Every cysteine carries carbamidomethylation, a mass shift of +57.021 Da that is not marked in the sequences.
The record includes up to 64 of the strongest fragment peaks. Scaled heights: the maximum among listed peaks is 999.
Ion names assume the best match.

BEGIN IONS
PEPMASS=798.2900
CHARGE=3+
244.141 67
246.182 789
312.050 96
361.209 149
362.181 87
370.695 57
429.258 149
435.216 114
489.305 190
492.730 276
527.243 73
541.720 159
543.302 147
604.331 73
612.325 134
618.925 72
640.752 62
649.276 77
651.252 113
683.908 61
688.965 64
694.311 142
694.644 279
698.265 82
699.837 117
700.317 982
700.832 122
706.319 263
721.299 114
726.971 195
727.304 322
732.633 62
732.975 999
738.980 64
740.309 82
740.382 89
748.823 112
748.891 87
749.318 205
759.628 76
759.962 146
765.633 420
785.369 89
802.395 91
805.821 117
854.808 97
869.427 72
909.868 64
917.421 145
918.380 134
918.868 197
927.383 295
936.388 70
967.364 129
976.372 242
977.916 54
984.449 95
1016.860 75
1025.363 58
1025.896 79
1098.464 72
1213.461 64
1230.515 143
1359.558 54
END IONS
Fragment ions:
m/z 246.182: y2 +VK
m/z 361.209: y3 +D
m/z 489.305: y4 +K
m/z 604.331: y5 +D
m/z 244.141: b2 +RS
m/z 429.258: b4 +GK
m/z 543.302: b5 +N
m/z 541.720: b9 2+
m/z 802.395: y7-H3PO4
m/z 917.421: y8-H3PO4
m/z 1213.461: y10-H3PO4
m/z 612.325: b6-H3PO4
m/z 740.382: b7-H3PO4
m/z 370.695: b7-H3PO4 2+
m/z 869.427: b8-H3PO4
m/z 435.216: b8-H3PO4 2+
m/z 984.449: b9-H3PO4
m/z 492.730: b9-H3PO4 2+
m/z 640.752: b11-H3PO4 2+
m/z 698.265: b12-H3PO4 2+
m/z 1025.363: b17-H3PO4 2+
m/z 765.633: precursor-H3PO4 3+
Candidate: RSGKNS[+79.9663]QEDS[+79.9663]EDS[+79.9663]EDKDVK
Probability correct: 98%
PTMs: phosphorylation on S6, phosphorylation on S10 and phosphorylation on S13 | Calculated monoisotopic mass: 2391.8506 Da | Precursor error: -1.0 ppm | Matched intensity: 33% | Bond coverage: 8 of 18 | Observed mass: 2391.848 Da

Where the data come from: Species in the dataset: Saccharomyces cerevisiae and Homo sapiens. Instrument = Orbitrap Fusion Lumos.